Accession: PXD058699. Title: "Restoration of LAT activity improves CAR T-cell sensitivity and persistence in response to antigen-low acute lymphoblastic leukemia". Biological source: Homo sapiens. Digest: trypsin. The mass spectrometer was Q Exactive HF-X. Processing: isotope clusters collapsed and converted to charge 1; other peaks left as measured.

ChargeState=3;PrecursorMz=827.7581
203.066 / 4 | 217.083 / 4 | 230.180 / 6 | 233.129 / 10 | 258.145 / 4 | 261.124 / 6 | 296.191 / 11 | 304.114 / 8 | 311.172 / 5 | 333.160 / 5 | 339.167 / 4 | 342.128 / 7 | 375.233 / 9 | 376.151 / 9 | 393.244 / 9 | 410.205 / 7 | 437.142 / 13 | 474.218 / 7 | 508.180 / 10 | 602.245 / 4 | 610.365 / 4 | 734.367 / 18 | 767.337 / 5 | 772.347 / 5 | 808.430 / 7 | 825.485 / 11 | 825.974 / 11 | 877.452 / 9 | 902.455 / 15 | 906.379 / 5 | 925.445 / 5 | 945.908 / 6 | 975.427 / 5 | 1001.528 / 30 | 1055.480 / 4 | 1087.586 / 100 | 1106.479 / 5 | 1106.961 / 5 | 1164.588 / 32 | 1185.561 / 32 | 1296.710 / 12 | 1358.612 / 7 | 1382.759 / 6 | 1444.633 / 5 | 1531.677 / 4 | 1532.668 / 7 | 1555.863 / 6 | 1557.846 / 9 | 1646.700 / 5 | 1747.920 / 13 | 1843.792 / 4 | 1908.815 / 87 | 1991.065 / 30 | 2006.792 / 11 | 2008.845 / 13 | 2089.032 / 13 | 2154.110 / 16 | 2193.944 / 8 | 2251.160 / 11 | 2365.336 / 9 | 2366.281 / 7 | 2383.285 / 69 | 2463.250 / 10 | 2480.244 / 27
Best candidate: K[+4.0251]PYPEDPAVYK[+4.0251]PLS[+79.9663]QEELQR[+6.0201]
Confidence in the match: high, 99%
PTMs: a SILAC label on K1, a SILAC label on K11, phosphorylation on S14 and a heavy SILAC label on R20
Elemental formula: C102[13C]6H160[2H]8N27O37P
Intensity explained: 49%
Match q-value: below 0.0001
From protein: CCR4-NOT transcription complex subunit 4 (CNOT4, O95628)
Species: Homo sapiens
Peak labels:
1087.586 y9-H3PO4
1185.561 y9
1164.588 b10
1991.065 y17-H3PO4
1001.528 b9
734.367 b6
2154.110 y18-H3PO4
902.455 b8
1747.920 y14
2089.032 y17
1296.710 b11
296.191 YK[+4.0251] internal
2251.160 y19-H3PO4
233.129 PY-CO internal
877.452 y7-H3PO4
393.244 b3
375.233 b3-H2O
342.128 PED internal
808.430 y6
1382.759 y11-H3PO4
230.180 b2
261.124 PY internal
975.427 y7
610.365 y10-H3PO4++
602.245 PYPED internal